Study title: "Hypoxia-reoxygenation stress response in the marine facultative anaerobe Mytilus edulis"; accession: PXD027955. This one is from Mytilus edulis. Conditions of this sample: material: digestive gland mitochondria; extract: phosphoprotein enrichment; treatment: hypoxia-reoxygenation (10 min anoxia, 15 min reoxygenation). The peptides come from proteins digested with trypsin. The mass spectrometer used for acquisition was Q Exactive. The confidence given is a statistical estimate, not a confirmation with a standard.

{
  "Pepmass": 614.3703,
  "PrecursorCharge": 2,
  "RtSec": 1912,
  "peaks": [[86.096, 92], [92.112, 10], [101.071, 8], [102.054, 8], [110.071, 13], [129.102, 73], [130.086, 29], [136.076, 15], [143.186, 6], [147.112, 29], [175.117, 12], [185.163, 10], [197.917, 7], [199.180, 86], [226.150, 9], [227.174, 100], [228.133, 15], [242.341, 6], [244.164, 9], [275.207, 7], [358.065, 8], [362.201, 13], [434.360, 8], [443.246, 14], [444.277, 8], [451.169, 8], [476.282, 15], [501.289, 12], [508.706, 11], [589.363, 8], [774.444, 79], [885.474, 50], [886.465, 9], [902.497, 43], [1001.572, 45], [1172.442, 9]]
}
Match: LLVQGQLSNKK
Confidence: very likely
Modified residues: none; Monoisotopic mass: 1226.7347 Da; Precursor error: -7.0 ppm; Matched intensity: 80%; Bond coverage: 7 of 10; Protein match: Single-stranded DNA-binding protein (MEDL_68606, A0A8S3VKU0); Residues whose order the peaks leave open: G5-Q6, S8-N9
Peak identities:
  147.112 y1
  275.207 y2
  476.282 y4
  589.363 y5
  774.444 y7
  902.497 y8
  1001.572 y9
  501.289 y9++
  227.174 b2
  129.102 y1-H2O
  130.086 y1-NH3
  885.474 y8-NH3
  443.246 y8-NH3++
  199.180 a2
  228.133 int. VQ
  86.096 immonium L/I
  101.071 immonium Q